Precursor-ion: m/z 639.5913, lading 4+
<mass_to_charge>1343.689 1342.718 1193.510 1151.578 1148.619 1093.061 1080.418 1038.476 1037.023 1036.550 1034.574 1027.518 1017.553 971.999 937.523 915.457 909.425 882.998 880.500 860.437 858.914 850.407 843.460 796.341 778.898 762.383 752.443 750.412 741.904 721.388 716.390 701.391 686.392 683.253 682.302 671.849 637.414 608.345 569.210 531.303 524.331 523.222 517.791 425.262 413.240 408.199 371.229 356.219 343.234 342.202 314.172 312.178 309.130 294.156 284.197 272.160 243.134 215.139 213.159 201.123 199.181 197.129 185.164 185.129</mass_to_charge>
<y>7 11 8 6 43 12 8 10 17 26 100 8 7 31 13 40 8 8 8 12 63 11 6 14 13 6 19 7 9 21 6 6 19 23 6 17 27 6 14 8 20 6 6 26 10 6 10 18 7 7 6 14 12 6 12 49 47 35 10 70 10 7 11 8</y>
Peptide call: SIAVLELIC(cam)DVH(cam)NPGQDLVIHR (90%)
Modified residues: carbamidomethylation on C9 and carbamidomethylation on H12 | Backbone bonds with an ion: 18 of 21 | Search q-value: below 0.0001 | Protein: General transcription factor 3C polypeptide 4 (GTF3C4, Q9UKN8) | Observed mass: 2554.336 Da
Peak assignments: internal IA (185.129) | internal VL-CO (185.164) | b2+ (201.123) | internal VL (213.159) | internal LE-CO (215.139) | internal LE (243.134) | b3+ (272.160) | internal IAV (284.197) | internal VH(cam) (294.156) | internal H(cam)N (309.130) | y2+ (312.178) | internal VLE (342.202) | a4+ (343.234) | internal LEL (356.219) | b4+ (371.229) | internal VH(cam)N (408.199) | internal AVLE (413.240) | y3+ (425.262) | y9++ (517.791) | internal DVH(cam)N (523.222) | y4+ (524.331) | internal C(cam)DVH(cam) (569.210) | y5+ (637.414) | y11++ (671.849) | y12++ (721.388) | y6+ (752.443) | y13++ (778.898) | y14-NH3++ (850.407) | y14++ (858.914) | y7+ (880.500) | y15++ (915.457) | y8+ (937.523) | y16++ (971.999) | y9-NH3+ (1017.553) | y17-H2O++ (1027.518) | y9+ (1034.574) | y18++ (1093.061) | y10+ (1148.619)

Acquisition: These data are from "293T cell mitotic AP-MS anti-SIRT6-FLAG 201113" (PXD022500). In terms of species, the sample is from Homo sapiens. Sample conditions: strain: HEK293T; material: cells; treatment: paclitaxel (mitotic arrest); time: mitosis; medium: DMEM with 10% fetal bovine serum; extract: anti-FLAG immunoprecipitation, in-gel digest. Digestion was done with trypsin. Acquisition: HCD on Q Exactive HF.